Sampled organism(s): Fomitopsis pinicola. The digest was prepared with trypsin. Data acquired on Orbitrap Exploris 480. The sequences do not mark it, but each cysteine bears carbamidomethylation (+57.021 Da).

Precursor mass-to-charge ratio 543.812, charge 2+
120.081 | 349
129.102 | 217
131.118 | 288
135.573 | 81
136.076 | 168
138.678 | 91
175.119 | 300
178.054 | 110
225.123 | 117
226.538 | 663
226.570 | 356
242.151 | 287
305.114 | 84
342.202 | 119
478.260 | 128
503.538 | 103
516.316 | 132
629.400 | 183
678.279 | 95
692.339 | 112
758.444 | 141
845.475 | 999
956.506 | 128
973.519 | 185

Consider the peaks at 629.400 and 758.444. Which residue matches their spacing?
The observed gap, 129.044, agrees with the residue mass of glutamate (E), 129.043.

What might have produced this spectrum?
IQSELEVLR - very high, 99%

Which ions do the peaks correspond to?
y7 at 845.475; y1 at 175.119; b2 at 242.151; y5 at 629.400; y6 at 758.444; y4 at 516.316; y8-NH3 at 956.506; y8-H2O++ at 478.260; internal-LEV at 342.202; b2-NH3 at 225.123

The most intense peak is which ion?
The peak at m/z 845.475 belongs to y7, i.e. the last 7 residues (SELEVLR), charge 1+.

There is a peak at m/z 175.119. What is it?
The ion observed at m/z 175.119 is y1. It represents the last residue (R), charge 1+.

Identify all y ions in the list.
y1, y4, y5, y6 and y7.

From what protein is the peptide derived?
BHLH domain-containing protein (DAEQUDRAFT_729901, A0A165NBL4, Daedalea quercina), residues 300 to 308; it is shared, with other genes numbering 1.